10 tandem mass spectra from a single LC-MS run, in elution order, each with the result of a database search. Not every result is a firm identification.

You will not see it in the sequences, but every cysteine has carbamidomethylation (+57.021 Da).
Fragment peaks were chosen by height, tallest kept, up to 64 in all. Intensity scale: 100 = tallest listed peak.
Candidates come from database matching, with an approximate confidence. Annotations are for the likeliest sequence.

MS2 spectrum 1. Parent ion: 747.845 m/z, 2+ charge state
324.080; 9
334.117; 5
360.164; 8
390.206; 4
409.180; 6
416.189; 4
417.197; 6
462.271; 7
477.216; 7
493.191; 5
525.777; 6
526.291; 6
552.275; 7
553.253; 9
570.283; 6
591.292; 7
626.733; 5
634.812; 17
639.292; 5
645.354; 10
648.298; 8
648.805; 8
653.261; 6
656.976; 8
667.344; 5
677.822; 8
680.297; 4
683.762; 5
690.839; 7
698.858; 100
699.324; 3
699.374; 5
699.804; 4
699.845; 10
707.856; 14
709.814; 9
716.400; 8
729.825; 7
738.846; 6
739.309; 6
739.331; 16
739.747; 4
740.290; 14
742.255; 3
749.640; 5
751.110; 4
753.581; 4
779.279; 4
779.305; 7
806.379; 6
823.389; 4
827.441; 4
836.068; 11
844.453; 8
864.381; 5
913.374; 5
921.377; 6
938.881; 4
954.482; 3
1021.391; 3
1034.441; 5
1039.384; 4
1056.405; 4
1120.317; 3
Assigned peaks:
* 390.206 = y3 +SQR
* 645.354 = y6 +AIA
* 716.400 = y7 +A
* 844.453 = y8 +Q
* 779.279 = b6
* 921.377 = b8 +AA
* 1034.441 = b9 +I
* 553.253 = b10++ +A
* 699.374 = y7-NH3
* 827.441 = y8-NH3
* 525.777 = y10-H3PO4++
* 591.292 = y11-H3PO4++
* 634.812 = y12-H3PO4++
* 416.189 = b4-H3PO4
* 823.389 = b8-H3PO4
* 698.858 = p-H3PO4++
* 738.846 = p-H2O++
* 739.331 = p-NH3++
Putative peptide: KSMS(ph)HQAAIASQR 98%
Chemical formula: C57H100N21O22PS | Calculated mass: 1493.6810 Da | Cleavages seen: 6 of 12 | Protein: Vacuolar protein sorting-associated protein 26B (VPS26B, Q4G0F5) | Position in protein: 301-313

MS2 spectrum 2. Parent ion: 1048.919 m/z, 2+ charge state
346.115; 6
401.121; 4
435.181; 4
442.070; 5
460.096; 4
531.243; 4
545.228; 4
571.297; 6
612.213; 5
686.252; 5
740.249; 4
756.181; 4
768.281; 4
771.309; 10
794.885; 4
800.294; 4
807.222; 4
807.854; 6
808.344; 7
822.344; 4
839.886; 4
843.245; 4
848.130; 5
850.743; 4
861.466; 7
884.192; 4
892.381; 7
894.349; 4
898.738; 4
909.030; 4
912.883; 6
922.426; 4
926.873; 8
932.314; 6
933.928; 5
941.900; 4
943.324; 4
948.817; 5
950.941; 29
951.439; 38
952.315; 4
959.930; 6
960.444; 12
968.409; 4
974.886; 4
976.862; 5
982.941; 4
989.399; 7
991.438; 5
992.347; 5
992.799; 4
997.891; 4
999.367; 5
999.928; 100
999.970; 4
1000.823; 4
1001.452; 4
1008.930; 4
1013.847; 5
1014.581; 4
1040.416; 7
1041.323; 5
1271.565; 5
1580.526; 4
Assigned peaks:
* 808.344 = y13++
* 740.249 = b6
* 892.381 = y15-H3PO4++
* 771.309 = b7-H3PO4
* 926.873 = b16-H3PO4++
* 999.928 = p-H3PO4++
* 1040.416 = p-NH3++
Putative peptide: SQVS(ph)EEEGKEVES(ph)DKEK 50%; or S(ph)QVSEEEGKEVES(ph)DKEK 35%
Positional isomers that this scan does not fully resolve.
Protein: Protein 4.1 (EPB41, P11171) | Position in protein: 92-108

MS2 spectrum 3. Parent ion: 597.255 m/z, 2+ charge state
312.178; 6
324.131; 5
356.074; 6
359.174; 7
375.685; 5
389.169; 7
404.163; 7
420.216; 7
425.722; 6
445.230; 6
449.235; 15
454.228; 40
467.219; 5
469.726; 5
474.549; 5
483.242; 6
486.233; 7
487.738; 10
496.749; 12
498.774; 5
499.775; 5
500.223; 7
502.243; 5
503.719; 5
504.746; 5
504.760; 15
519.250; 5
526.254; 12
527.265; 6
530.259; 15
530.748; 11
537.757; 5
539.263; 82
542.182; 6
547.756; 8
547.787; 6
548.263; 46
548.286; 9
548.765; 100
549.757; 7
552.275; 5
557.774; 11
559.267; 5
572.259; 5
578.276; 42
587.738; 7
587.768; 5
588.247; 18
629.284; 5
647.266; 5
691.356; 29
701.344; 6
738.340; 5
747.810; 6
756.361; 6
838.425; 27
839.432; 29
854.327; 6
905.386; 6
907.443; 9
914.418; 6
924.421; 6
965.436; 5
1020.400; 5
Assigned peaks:
* 312.178 = y2 +HR
* 449.235 = y3 +H
* 578.276 = y4 +E
* 691.356 = y5 +I
* 838.425 = y6 +F
* 907.443 = y7-H3PO4
* 454.228 = y7-H3PO4++
* 504.760 = y8-H3PO4++
* 548.263 = p-H3PO4++
* 588.247 = p-H2O++
* 404.163 = int EHH
* 839.432 = y6 M+1
Putative peptide: STS(ph)FIEHHR 95%
Chemical formula: C48H73N16O18P | Calculated mass: 1192.5026 Da | Cleavages seen: 5 of 8 | Protein: Zinc finger protein 90 homolog (ZFP90, Q8TF47) | Position in protein: 509-517

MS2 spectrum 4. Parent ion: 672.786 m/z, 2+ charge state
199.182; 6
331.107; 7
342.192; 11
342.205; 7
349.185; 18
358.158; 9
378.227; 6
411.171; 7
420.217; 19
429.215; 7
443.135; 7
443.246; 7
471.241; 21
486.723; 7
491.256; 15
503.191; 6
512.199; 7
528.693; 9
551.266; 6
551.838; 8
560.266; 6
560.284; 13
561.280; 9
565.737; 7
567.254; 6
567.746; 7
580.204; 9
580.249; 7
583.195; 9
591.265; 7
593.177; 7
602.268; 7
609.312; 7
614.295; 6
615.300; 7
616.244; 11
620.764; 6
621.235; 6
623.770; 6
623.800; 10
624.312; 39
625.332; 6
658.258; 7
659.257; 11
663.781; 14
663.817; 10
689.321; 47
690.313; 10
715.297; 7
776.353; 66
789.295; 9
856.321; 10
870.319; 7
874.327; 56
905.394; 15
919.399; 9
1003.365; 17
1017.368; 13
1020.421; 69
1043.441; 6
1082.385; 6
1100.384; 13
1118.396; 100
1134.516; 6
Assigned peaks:
* 349.185 = y3 +SSR
* 420.217 = y4 +A
* 491.256 = y5 +A
* 658.258 = y6 +S(ph)
* 874.327 = y8 +SE
* 1003.365 = y9 +E
* 1118.396 = y10 +D
* 616.244 = y11++ +L
* 342.205 = b3 +LLD
* 471.241 = b4 +E
* 560.284 = y6-H3PO4
* 689.321 = y7-H3PO4
* 776.353 = y8-H3PO4
* 856.321 = y8-H2O
* 905.394 = y9-H3PO4
* 1020.421 = y10-H3PO4
* 1100.384 = y10-H2O
* 567.254 = y11-H3PO4++
* 199.182 = a2
* 443.246 = a4
* 623.800 = p-H3PO4++
* 663.781 = p-H2O++
* 358.158 = int LDE
Putative peptide: LLDESES(ph)AASSR 99%
Chemical formula: C50H86N15O26P | Calculated mass: 1343.5606 Da | Cleavages seen: 8 of 11 | Protein: Mesoderm induction early response protein 1 (MIER1, Q8N108) | Position in protein: 363-374

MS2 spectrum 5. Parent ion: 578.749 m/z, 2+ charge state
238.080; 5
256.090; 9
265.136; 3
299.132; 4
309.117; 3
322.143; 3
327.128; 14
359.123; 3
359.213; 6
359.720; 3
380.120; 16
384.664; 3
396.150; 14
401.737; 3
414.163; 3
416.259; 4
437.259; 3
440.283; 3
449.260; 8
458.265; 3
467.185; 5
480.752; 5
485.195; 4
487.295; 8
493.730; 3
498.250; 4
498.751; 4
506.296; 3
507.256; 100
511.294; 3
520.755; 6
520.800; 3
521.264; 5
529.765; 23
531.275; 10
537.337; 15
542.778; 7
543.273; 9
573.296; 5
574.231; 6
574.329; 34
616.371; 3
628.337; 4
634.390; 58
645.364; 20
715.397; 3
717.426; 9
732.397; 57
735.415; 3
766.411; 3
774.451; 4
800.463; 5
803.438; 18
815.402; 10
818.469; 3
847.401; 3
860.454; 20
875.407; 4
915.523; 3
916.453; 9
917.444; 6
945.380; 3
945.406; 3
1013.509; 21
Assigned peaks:
* 416.259 = y3 +LQR
* 487.295 = y4 +A
* 574.329 = y5 +S
* 645.364 = y6 +A
* 732.397 = y7 +S
* 803.438 = y8 +A
* 860.454 = y9 +G
* 628.337 = y6-NH3
* 256.090 = b3-H3PO4
* 327.128 = b4-H3PO4
* 414.163 = b5-H3PO4
* 485.195 = b6-H3PO4
* 529.765 = p-H3PO4++
Putative peptide: (ac)-S(ph)SGASASALQR 70%; or (ac)-SS(ph)GASASALQR 30%
Positional isomers that this scan does not fully resolve.
Protein: Guanine nucleotide-binding protein G(I)/G(S)/G(O) subunit gamma-10 (GNG10, P50151) | Position in protein: 2-12

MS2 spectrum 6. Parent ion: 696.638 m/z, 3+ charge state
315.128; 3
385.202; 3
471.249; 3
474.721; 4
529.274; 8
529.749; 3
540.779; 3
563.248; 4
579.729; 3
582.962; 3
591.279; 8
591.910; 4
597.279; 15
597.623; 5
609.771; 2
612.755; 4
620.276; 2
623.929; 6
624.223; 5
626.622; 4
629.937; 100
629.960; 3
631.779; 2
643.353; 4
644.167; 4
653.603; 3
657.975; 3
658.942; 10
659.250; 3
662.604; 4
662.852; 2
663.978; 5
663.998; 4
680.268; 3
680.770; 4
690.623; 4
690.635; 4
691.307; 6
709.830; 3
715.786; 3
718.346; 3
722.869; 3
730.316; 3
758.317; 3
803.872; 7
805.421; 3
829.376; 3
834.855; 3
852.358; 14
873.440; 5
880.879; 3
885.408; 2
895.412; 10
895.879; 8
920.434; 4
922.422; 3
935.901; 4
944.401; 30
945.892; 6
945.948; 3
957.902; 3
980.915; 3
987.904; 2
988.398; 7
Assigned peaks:
* 529.274 = y4
* 805.421 = y6 +YL
* 920.434 = y7 +D
* 612.755 = y9++ +S(ph)H
* 758.317 = y12++ +GPH
* 852.358 = y14++ +TS
* 895.879 = y15++ +S
* 944.401 = y16++ +P
* 629.937 = y16+++
* 987.904 = y17++ +S
* 658.942 = y17+++
* 385.202 = b4
* 895.412 = y16-H3PO4++
* 935.901 = y16-NH3++
* 663.978 = p-H3PO4+++
* 690.635 = p-H2O+++
Putative peptide: LSPSTSGPHS(ph)HDYLPQER 90%; or LSPSTSGPHSHDY(ph)LPQER 10%
Positional isomers that this scan does not fully resolve.
Chemical formula: C86H131N26O33P | Calculated mass: 2086.9109 Da | Cleavages seen: 9 of 17 | Protein: Helicase MOV-10 (MOV10, Q9HCE1) | Position in protein: 968-985

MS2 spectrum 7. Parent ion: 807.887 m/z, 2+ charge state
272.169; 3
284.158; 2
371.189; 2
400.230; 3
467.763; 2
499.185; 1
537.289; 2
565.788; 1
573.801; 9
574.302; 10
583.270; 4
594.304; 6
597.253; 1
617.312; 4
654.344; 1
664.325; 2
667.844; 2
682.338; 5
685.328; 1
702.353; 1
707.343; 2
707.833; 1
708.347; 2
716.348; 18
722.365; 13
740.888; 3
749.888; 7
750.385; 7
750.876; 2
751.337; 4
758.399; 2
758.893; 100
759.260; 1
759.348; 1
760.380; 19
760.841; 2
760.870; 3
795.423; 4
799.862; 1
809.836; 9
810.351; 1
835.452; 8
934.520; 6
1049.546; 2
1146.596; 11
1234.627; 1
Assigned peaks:
* 272.169 = y2 +PR
* 400.230 = y3 +Q
* 537.289 = y4 +H
* 594.304 = y5 +G
* 722.365 = y6 +Q
* 835.452 = y7 +I
* 934.520 = y8 +V
* 467.763 = y8++
* 1049.546 = y9 +D
* 1146.596 = y10 +P
* 573.801 = y10++
* 617.312 = y11++ +S
* 667.844 = y12++ +T
* 751.337 = y13++ +S(ph)
* 702.353 = y13-H3PO4++
* 284.158 = b3-H3PO4
* 371.189 = b4-H3PO4
* 583.270 = b6-H3PO4
* 682.338 = b7-H3PO4
* 795.423 = b8-H3PO4
* 758.893 = p-H3PO4++
* 574.302 = y10++ M+1
Putative peptide: LS(ph)TSPDVIQGHQPR 75%; or LST(ph)SPDVIQGHQPR 15%; or LSTS(ph)PDVIQGHQPR 5%
Positional isomers that this scan does not fully resolve.
Protein: Ubiquitin-conjugating enzyme E2 J1 (UBE2J1, Q9Y385) | Position in protein: 265-278

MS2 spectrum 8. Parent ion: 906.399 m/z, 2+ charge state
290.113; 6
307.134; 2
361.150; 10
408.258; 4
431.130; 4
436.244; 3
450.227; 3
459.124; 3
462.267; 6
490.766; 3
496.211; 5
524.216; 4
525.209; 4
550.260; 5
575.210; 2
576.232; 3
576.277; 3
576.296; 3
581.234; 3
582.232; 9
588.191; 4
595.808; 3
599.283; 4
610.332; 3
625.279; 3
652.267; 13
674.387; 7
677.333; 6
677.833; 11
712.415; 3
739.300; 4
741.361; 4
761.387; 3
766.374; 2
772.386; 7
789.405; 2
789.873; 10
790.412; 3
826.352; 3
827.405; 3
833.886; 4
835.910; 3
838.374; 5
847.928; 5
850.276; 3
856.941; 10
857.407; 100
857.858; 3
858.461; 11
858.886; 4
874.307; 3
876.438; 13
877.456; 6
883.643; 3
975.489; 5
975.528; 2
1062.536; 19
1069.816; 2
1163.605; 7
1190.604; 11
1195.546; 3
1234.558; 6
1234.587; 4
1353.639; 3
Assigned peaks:
* 674.387 = y5
* 789.405 = y6 +D
* 876.438 = y7 +S
* 1062.536 = y9 +SV
* 1190.604 = y11 +GA
* 595.808 = y11++
* 677.333 = y12++ +Y
* 741.361 = y14++ +GA
* 459.124 = b4
* 772.386 = y6-NH3
* 290.113 = b3-H3PO4
* 361.150 = b4-H3PO4
* 524.216 = b5-H3PO4
* 581.234 = b6-H3PO4
* 652.267 = b7-H3PO4
* 739.300 = b8-H3PO4
* 838.374 = b9-H3PO4
* 431.130 = a4
* 857.407 = p-H3PO4++
Putative peptide: YS(ph)GAYGASVSDEELKR 99%
Chemical formula: C74H115N20O31P | Calculated mass: 1810.7775 Da | Cleavages seen: 7 of 15 | Protein: MICOS complex subunit MIC19 (CHCHD3, Q9NX63) | Position in protein: 49-64

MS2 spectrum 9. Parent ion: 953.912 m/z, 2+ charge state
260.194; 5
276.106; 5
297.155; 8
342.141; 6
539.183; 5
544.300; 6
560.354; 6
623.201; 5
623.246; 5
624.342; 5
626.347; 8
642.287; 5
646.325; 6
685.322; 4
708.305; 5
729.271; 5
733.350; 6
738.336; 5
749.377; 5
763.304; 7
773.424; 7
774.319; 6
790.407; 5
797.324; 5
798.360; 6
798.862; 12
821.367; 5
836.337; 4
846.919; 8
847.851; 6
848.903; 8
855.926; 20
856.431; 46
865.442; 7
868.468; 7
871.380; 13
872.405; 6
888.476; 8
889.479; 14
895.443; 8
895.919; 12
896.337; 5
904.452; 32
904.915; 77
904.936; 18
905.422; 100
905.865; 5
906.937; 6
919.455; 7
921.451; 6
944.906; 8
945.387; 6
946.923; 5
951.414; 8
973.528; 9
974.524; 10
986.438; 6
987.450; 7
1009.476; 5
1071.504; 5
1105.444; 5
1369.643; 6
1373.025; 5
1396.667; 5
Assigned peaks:
* 260.194 = y2 +LK
* 871.380 = y8
* 1071.504 = y10 +SI
* 539.183 = b6
* 773.424 = y8-H3PO4
* 973.528 = y10-H3PO4
* 798.360 = y16-H3PO4++
* 297.155 = b4-H2O
* 738.336 = b9-H3PO4
* 1105.444 = b12-H2O
* 904.915 = p-H3PO4++
* 944.906 = p-H2O++
* 945.387 = p-NH3++
* 798.862 = y16-H3PO4++ M+1
* 905.422 = p-H3PO4++ M+1
* 974.524 = y10-H3PO4 M+1
Putative peptide: GGVTGS(ph)PEASISGS(ph)KGDLK 40%; or GGVT(ph)GSPEASISGS(ph)KGDLK 20%; or GGVTGS(ph)PEASIS(ph)GSKGDLK 15%; or GGVT(ph)GSPEASIS(ph)GSKGDLK 10%; or anything else 15%
Positional isomers that this scan does not fully resolve.
Protein: Neuroblast differentiation-associated protein AHNAK (AHNAK, Q09666) | Position in protein: 5726-5744

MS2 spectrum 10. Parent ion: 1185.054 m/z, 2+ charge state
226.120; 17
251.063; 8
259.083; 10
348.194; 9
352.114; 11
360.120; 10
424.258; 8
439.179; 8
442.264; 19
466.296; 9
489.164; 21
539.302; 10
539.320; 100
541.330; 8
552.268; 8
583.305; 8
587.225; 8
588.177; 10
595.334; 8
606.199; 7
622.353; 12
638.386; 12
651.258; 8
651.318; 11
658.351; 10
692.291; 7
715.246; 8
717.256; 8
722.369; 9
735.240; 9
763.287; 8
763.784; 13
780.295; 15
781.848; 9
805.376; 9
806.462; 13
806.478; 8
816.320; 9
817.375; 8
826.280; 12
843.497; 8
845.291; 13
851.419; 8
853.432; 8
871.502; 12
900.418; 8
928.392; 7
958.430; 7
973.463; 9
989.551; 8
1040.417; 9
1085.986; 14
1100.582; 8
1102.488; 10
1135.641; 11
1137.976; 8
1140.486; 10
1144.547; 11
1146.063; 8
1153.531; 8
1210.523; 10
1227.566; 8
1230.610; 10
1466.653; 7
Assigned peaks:
* 442.264 = y4
* 539.320 = y5 +P
* 638.386 = y6 +V
* 806.478 = y8 +PA
* 973.463 = y9 +S(ph)
* 1230.610 = y12 +AVS
* 360.120 = b3 +M(ox)PD
* 489.164 = b4 +E
* 715.246 = b6 +PE
* 1040.417 = b9 +EPV
* 1210.523 = b11 +VA
* 424.258 = y4-H2O
* 651.258 = b6-CH4SO
* 826.280 = b7-H2O
* 439.179 = int PDEP
Putative peptide: M(ox)PDEPEEPVVAVSS(ph)PAVPPPTK 90%; or M(ox)PDEPEEPVVAVS(ph)SPAVPPPTK 10%
Positional isomers that this scan does not fully resolve.
Chemical formula: C101H162N23O38PS | Calculated mass: 2368.0909 Da | Cleavages seen: 11 of 21 | Protein: Bromodomain-containing protein 4 (BRD4, O60885) | Position in protein: 457-478

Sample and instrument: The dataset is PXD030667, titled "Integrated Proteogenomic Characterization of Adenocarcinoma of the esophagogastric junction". Organism: Homo sapiens. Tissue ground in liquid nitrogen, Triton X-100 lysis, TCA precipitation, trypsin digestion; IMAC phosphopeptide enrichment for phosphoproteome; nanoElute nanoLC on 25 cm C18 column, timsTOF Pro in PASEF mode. Enzymatic digestion was performed using trypsin.